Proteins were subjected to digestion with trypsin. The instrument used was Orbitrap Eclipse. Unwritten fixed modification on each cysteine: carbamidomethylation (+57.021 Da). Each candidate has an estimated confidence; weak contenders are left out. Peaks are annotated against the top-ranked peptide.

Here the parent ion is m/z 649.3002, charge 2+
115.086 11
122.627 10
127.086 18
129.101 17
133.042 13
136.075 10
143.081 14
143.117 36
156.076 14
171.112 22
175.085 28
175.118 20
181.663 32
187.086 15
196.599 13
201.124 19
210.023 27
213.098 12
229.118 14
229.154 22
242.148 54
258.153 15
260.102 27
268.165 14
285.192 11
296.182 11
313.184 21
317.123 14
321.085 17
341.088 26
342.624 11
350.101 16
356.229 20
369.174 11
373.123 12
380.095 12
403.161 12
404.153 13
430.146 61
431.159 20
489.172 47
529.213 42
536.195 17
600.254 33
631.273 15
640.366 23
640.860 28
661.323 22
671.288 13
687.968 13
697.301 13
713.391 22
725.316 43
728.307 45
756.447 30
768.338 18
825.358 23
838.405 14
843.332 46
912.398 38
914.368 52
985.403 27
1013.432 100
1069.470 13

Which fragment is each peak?
133.04 is C(cam) immonium | 143.12 is a2 | 156.08 is y1 | 171.11 is b2 | 213.10 is y2 | 242.15 is b3 | 285.19 is a4 | 313.18 is b4 | 317.12 is int. VGC | 373.12 is y3 | 430.15 is y4 | 529.21 is y5 | 600.25 is y6 | 671.29 is y7 | 728.31 is y8 | 843.33 is y9 | 914.37 is y10 | 985.40 is y11

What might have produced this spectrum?
GLAAAADGAAVGCGH - 99%

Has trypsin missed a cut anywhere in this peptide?
Count: 0.

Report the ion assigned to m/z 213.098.
At m/z 213.098 the ion is y2, which denotes the last 2 residues (GH), charge 1+.

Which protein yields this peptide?
Uncharacterized FAD-linked oxidoreductase Rv2280 (Rv2280, P9WIT1), residues 361 to 375.

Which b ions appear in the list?
b2, b3 and b4.